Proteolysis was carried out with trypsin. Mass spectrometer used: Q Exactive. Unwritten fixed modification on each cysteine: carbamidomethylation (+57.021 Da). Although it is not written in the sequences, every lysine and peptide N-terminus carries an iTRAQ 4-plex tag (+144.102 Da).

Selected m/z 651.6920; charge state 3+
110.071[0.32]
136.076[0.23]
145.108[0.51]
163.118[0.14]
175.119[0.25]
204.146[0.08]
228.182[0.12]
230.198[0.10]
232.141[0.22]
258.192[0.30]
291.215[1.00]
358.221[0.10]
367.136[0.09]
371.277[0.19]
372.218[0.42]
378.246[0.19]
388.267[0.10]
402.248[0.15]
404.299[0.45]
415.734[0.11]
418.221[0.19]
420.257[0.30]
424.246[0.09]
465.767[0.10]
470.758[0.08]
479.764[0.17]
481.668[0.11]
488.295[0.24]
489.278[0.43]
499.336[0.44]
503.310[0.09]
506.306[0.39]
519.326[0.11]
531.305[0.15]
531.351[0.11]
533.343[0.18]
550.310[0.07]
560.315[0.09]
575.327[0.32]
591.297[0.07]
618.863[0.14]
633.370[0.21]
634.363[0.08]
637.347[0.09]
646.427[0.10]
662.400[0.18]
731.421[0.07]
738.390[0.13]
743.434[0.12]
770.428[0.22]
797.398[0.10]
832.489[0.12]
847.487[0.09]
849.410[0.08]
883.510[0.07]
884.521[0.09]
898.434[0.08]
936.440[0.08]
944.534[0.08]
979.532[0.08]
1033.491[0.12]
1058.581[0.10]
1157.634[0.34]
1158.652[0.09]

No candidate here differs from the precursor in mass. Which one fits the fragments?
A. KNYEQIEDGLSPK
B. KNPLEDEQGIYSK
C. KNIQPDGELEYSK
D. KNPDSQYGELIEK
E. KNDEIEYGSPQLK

KNPDSQYGELIEK, labeled D.

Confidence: 99%
Labelled peaks: 136.076 [imm. Y]; 145.108 [cleaved tag]; 291.215 [y1]; 372.218 [b4++]; 402.248 [y2-H2O]; 415.734 [b5++]; 420.257 [y2]; 470.758 [b6-H2O++]; 479.764 [b6++]; 489.278 [y7-H2O++]; 531.351 [b2]; 533.343 [y3]; 646.427 [y4]; 743.434 [b4]; 832.489 [y6]